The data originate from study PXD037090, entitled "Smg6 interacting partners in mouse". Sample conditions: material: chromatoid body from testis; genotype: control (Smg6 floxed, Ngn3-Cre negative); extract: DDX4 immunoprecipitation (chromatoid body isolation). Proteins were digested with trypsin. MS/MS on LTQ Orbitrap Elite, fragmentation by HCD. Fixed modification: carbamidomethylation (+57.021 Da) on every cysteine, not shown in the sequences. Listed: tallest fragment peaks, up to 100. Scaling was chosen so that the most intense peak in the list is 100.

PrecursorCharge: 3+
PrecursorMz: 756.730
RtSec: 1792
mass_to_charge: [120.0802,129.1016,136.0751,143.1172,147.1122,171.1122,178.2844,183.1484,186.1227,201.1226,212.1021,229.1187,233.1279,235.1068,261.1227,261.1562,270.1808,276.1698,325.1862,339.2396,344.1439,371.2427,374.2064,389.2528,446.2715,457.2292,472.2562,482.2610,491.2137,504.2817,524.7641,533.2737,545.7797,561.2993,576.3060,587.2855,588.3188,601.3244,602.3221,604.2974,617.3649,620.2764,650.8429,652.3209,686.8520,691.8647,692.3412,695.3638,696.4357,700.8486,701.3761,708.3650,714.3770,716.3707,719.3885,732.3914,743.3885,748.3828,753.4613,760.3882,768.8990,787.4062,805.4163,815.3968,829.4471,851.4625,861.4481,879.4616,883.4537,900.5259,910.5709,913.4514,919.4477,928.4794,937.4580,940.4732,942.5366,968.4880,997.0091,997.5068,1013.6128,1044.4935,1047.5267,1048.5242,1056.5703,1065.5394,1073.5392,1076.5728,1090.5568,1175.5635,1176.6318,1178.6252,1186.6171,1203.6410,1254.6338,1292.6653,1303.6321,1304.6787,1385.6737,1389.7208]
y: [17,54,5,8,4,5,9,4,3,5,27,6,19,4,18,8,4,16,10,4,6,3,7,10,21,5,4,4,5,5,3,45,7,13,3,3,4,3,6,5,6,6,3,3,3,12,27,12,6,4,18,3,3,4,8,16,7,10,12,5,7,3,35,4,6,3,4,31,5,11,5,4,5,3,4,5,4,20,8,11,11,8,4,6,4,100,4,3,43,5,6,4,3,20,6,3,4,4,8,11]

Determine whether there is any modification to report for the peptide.
Modifications to report: none.

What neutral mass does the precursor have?
By the relation M = (m/z − 1.00728) × 3, M is 2267.168 Da.

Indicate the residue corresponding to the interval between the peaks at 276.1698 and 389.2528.
For a gap of 113.0830, the match is leucine or isoleucine (L/I), with residue mass 113.0841.

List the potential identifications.
FKLDLDFPNLPYLMDGKNK (99%)

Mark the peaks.
* 120.0802 = immonium F
* 129.1016 = y1-H2O
* 136.0751 = immonium Y
* 147.1122 = y1
* 186.1227 = b3-H2O²⁺
* 201.1226 = LD-CO internal
* 212.1021 = PN internal
* 229.1187 = LD internal
* 233.1279 = PY-CO internal
* 261.1227 = PY internal
* 261.1562 = y2
* 276.1698 = b2
* 325.1862 = PNL internal
* 344.1439 = DLD internal
* 371.2427 = b3-H2O
* 374.2064 = LPY internal
* 389.2528 = b3
* 446.2715 = y4
* 457.2292 = LDLD internal
* 472.2562 = FPNL internal
* 491.2137 = DLDF internal
* 504.2817 = b4
* 524.7641 = y9-NH3²⁺
* 533.2737 = y9²⁺
* 545.7797 = b9²⁺
* 561.2993 = y5
* 602.3221 = b10²⁺
* 617.3649 = b5
* 620.2764 = PYLMD internal
* 686.8520 = y12-NH3²⁺
* 692.3412 = y6
* 695.3638 = y12²⁺
* 714.3770 = b6-H2O
* 732.3914 = b6
* 760.3882 = y13-NH3²⁺
* 768.8990 = y13²⁺
* 787.4062 = y7-H2O
* 805.4163 = y7
* 851.4625 = a7
* 861.4481 = b7-H2O
* 879.4616 = b7
* 940.4732 = b16²⁺
* 968.4880 = y8
* 997.0091 = y17²⁺
* 997.5068 = y17²⁺ 13C
* 1047.5267 = y9-H2O
* 1048.5242 = y9-H2O 13C
* 1065.5394 = y9
* 1073.5392 = b9-NH3
* 1090.5568 = b9
* 1178.6252 = y10
* 1186.6171 = b10-NH3
* 1203.6410 = b10
* 1292.6653 = y11
* 1389.7208 = y12

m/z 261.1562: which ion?
The ion y2 accounts for m/z 261.1562: the last 2 residues (NK), charge 1+.

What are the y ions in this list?
y1, y2, y4, y5, y6, y7, y8, y9, y10, y11, y12, y13 and y17.

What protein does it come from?
Glutathione S-transferase Mu 5 (Gstm5, P48774), residues 54 to 72.